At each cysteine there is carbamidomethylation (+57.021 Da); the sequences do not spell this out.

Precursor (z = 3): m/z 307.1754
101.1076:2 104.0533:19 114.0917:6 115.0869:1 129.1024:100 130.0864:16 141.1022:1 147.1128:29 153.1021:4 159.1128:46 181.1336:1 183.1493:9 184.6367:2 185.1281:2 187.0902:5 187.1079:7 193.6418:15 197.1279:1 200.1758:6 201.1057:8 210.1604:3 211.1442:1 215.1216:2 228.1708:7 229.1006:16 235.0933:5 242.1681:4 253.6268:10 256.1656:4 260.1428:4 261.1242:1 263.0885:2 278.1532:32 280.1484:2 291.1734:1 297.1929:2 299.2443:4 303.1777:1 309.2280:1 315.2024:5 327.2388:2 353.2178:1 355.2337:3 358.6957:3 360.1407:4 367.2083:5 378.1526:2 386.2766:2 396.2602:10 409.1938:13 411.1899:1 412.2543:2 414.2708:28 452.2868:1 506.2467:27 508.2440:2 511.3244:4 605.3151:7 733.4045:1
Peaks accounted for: 129.1024 (y1-H2O), 159.1128 (a2), 278.1532 (y2), 147.1128 (y1), 414.2708 (b4), 506.2467 (y4), 104.0533 (imm. M), 229.1006 (int. PM), 130.0864 (y1-NH3), 409.1938 (y3), 253.6268 (y4 2+), 396.2602 (b4-H2O), 201.1057 (int. PM-CO), 605.3151 (y5), 228.1708 (int. VK), 187.1079 (b2), 200.1758 (int. VK-CO), 315.2024 (b3), 235.0933 (int. MM-CO), 367.2083 (y6 2+), 256.1656 (b5 2+), 360.1407 (int. PMM), 511.3244 (b5), 260.1428 (y2-H2O), 358.6957 (y6-NH3 2+), 297.1929 (b3-H2O), 101.1076 (imm. K), 327.2388 (int. VKV), 263.0885 (int. MM), 386.2766 (a4), 261.1242 (y2-NH3), 733.4045 (y6), 197.1279 (int. VP)
Matches:
#1 SVKVPMMK [near certain]
Modifications: none
Chemical formula: C40H74N10O10S2
Calculated mass: 918.5031 Da
Share of listed intensity explained: 85%
Cleavages seen: 6 of 7
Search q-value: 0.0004
Measured neutral mass: 918.504 Da

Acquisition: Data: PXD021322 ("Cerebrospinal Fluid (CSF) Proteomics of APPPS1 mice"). Organism of origin: Mus musculus. The sample: material: cerebrospinal fluid; time: adult. Digested with trypsin. MS instrument: Q Exactive | fragmentation: HCD.